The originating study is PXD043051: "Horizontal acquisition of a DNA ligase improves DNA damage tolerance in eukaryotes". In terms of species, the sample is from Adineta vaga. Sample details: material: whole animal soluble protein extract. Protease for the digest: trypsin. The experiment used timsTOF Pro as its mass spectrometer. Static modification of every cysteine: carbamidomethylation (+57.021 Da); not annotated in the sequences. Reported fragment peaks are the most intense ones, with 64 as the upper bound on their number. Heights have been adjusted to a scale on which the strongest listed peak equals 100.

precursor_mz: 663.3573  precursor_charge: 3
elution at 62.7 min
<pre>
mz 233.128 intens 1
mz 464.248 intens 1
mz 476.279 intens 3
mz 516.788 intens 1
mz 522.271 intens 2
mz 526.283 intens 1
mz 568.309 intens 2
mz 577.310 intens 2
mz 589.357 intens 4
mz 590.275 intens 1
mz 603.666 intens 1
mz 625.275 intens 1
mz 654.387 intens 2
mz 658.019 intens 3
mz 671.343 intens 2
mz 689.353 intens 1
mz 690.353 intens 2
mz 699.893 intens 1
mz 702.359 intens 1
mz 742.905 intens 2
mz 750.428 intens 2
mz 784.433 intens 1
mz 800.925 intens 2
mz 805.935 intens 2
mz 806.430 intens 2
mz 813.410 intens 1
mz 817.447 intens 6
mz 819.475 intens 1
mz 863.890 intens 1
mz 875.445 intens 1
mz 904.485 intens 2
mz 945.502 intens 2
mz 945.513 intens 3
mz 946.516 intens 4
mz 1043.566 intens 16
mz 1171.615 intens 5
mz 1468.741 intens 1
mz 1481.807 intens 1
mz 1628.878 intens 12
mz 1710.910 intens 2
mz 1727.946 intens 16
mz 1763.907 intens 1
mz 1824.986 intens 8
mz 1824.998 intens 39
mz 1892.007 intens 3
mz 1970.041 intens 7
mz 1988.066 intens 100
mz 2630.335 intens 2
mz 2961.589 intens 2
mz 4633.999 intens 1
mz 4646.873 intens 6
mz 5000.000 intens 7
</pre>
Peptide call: YPIESVKQPEDLISLEK (prob. 99%)
Modified residues: none | Molecular formula: C90H146N20O30 | Calculated mass: 1987.0514 Da | Intensity explained: 72% | Bond coverage: 10 of 16
Ion assignments: [(476.279, "y4"), (589.357, "y5"), (946.516, "y8"), (1043.566, "y9"), (699.893, "y12^2"), (1727.946, "y15"), (1824.998, "y16"), (590.275, "b5"), (689.353, "b6"), (817.447, "b7"), (945.502, "b8"), (1171.615, "b10"), (1710.910, "y15-NH3"), (904.485, "y16-NH3^2"), (671.343, "b6-H2O"), (464.248, "b8-H2O^2"), (577.310, "b10-H2O^2"), (233.128, "a2"), (1988.066, "p"), (654.387, "PIESVK internal")]